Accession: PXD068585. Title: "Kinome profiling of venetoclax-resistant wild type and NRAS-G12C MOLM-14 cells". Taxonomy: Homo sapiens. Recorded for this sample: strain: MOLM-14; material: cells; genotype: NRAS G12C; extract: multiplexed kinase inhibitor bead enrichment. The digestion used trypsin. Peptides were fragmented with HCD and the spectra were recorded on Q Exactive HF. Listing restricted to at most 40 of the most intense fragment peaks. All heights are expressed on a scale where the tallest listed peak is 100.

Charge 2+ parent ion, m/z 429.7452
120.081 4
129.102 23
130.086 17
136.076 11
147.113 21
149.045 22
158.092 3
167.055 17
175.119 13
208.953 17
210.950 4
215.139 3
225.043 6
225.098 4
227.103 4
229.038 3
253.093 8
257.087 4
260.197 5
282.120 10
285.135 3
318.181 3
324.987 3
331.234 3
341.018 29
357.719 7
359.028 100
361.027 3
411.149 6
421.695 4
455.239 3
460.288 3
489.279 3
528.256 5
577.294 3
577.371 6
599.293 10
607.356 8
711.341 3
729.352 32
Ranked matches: {"SGHFVALK": "99%"}
Molecular formula: C40H63N11O10
Error: -0.1 ppm
Explained intensity: 27%
From protein: Cyclin-dependent kinase 4 (CDK4, P11802)
Taxon: Homo sapiens
Order not shown by the fragments: S1-G2, F4-V5
Peaks accounted for: {"147.113": "y1", "260.197": "y2", "331.234": "y3", "577.371": "y5", "357.719": "y6²⁺", "282.120": "b3", "528.256": "b5", "599.293": "b6", "129.102": "y1-H2O", "130.086": "y1-NH3", "318.181": "internal FVA", "455.239": "internal HFVA", "120.081": "immonium F"}